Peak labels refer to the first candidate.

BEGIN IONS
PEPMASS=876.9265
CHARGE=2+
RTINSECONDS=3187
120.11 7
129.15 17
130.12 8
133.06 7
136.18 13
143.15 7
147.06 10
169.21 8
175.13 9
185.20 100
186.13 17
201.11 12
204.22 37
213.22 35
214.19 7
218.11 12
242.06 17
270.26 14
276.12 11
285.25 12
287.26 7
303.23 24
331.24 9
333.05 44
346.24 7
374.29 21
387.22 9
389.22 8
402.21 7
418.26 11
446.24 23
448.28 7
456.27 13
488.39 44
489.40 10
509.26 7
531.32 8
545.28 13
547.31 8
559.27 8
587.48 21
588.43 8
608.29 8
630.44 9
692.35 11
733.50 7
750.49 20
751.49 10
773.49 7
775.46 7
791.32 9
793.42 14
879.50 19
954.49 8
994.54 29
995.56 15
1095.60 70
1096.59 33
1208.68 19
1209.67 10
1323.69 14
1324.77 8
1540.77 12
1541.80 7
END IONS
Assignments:
ion	m/z
y1-H2O	129.15
imm. Y	136.18
y1	147.06
a2	185.20
y2	204.22
b2	213.22
b3	270.26
y3-H2O	285.25
y3	303.23
y4	374.29
a4	402.21
y5	488.39
y5 isotope	489.40
b5	545.28
y6	587.48
y6 isotope	588.43
a6	630.44
y7	750.49
y7 isotope	751.49
y8	879.50
y9	994.54
y9 isotope	995.56
y10	1095.60
y10 isotope	1096.59
y11	1208.68
y11 isotope	1209.67
y12	1323.69
y12 isotope	1324.77
y14	1540.77
y14 isotope	1541.80
Ranked matches:
  VIGC[Carbamidomethyl]DITDEYVNAVGK - firm, 99%
Formula: C75H121N19O27S | Error: -0.9 ppm | Share of listed intensity explained: 65% | Backbone bonds with an ion: 14 of 15 | Measured neutral mass: 1751.838 Da | Order not fixed by the main ion series: V1-I2

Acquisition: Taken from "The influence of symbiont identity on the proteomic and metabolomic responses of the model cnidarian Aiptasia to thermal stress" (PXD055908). The sample was prepared from Exaiptasia diaphana. Sample details: material: host tissue fraction (symbionts removed). Protein digestion was performed with trypsin. Which instrument and fragmentation? Orbitrap Fusion Lumos and HCD. MS2 resolution: low (0.5 m/z tolerance).